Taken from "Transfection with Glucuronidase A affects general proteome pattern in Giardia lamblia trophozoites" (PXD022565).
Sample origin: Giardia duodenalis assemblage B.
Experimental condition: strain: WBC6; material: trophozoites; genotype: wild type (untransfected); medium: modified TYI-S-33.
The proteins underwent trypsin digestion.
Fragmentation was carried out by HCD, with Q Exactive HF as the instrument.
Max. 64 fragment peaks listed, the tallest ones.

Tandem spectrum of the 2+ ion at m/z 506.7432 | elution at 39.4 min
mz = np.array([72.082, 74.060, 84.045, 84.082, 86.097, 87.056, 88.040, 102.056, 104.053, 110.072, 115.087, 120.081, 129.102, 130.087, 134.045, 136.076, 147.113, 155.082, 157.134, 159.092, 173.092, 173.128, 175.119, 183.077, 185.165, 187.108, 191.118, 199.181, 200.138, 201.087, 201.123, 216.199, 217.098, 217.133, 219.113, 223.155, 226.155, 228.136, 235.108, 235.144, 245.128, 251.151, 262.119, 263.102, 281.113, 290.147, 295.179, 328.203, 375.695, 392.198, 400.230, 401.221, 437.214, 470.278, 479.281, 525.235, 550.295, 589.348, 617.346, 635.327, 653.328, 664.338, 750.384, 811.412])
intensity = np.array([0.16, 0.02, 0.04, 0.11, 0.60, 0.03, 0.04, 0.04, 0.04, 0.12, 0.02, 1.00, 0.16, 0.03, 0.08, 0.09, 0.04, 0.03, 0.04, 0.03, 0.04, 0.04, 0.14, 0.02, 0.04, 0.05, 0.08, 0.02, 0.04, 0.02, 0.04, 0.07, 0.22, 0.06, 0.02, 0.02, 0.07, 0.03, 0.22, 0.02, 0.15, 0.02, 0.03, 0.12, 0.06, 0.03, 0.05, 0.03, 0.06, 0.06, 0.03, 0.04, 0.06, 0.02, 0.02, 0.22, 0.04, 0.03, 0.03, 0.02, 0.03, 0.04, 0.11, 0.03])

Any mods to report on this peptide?
None.

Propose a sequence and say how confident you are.
FDPKPFFD (prob. 0.99)

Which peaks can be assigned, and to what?
134.045 -> y1, 281.113 -> y2, 525.235 -> y4, 653.328 -> y5, 750.384 -> y6, 375.695 -> y6^2, 263.102 -> b2, 235.108 -> a2, 392.198 -> int. PFF, 470.278 -> int. PKPF, 617.346 -> int. PKPFF, 84.082 -> immonium K-NH3, 88.040 -> immonium D, 120.081 -> immonium F
Likely interfering peptide: EAFNLFDR/2 at m/z 506.25, with 175.119 -> y1, 201.087 -> b2, 290.147 -> y2, 437.214 -> y3, 550.295 -> y4, 664.338 -> y5, 811.412 -> y6